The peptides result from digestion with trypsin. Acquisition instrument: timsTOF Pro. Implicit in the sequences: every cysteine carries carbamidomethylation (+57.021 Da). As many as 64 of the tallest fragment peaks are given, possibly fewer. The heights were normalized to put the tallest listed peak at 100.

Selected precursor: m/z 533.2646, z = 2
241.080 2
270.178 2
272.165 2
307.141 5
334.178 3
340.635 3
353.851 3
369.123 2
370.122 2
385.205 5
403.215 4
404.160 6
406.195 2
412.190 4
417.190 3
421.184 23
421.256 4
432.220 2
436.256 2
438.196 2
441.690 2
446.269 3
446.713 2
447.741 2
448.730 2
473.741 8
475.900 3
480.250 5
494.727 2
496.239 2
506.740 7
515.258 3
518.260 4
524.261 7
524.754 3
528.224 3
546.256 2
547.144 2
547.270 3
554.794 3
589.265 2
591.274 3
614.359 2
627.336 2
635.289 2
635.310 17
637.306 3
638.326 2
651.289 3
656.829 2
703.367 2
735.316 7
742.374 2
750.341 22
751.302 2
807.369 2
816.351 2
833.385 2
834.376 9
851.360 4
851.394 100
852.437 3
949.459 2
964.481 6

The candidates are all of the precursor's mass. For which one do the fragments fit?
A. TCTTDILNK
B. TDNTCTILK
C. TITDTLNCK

Pick C, TITDTLNCK. Matches among the b and y ions: 1 for A, 1 for B and 6 for C.

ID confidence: 0.99
Peak identities:
m/z 307.141: y2
m/z 421.184: y3
m/z 635.310: y5
m/z 750.341: y6
m/z 851.394: y7
m/z 964.481: y8
m/z 404.160: y3-NH3
m/z 833.385: y7-H2O
m/z 834.376: y7-NH3
m/z 417.190: y7-H2O 2+
m/z 473.741: y8-H2O 2+
m/z 627.336: b6-H2O
m/z 742.374: b7-NH3
m/z 524.261: precursor-H2O 2+
m/z 524.754: precursor-NH3 2+